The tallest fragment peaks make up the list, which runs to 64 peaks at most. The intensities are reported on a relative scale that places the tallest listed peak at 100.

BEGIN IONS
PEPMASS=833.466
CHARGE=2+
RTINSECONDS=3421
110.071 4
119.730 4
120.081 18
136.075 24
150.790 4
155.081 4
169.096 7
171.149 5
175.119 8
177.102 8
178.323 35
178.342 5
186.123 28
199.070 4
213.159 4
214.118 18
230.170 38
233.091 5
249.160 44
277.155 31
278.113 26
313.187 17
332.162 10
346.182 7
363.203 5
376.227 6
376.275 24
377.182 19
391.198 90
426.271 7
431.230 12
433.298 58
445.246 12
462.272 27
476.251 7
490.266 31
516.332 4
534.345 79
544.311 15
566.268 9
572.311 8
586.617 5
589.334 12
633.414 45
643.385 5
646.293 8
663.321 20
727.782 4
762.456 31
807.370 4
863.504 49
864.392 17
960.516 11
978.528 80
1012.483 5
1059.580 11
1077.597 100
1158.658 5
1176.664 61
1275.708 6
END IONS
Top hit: LYNVVVDTEVTGK[+229.1629]
Confidence: 99%
Modified residues: a TMT 6/10/11-plex tag on K13
Molecular formula: C72[13C]4H125N16[15N]O24
Calculated monoisotopic mass: 1664.9188 Da
Explained intensity: 79%
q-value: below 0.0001
From protein: Structural maintenance of chromosomes protein 2 (SMC2, O95347)
Taxon: Homo sapiens
Residues whose order the peaks leave open: L1-Y2
Peak assignments: y1 376.275, y2 433.298, y3 534.345, y4 633.414, y5 762.456, y6 863.504, y7 978.528, y8 1077.597, y9 1176.664, b2 277.155, b3 391.198, b4 490.266, b5 589.334, y3-H2O 516.332, y7-H2O 960.516, y8-H2O 1059.580, y9-H2O 1158.658, b5-NH3 572.311, a2 249.160, a3 363.203, a4 462.272, int. NV-CO 186.123, int. NV 214.118, int. YN 278.113, int. NVV 313.187, int. YNV 377.182, int. YNVV 476.251, imm Y 136.075, cleaved tag 230.170

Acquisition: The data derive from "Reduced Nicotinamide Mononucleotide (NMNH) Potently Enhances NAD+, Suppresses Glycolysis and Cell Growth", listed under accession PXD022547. Taxonomy: Homo sapiens. Recorded for this sample: material: cultured cells. Proteolysis: trypsin. Instrument: Orbitrap Fusion Lumos (fragmentation by HCD).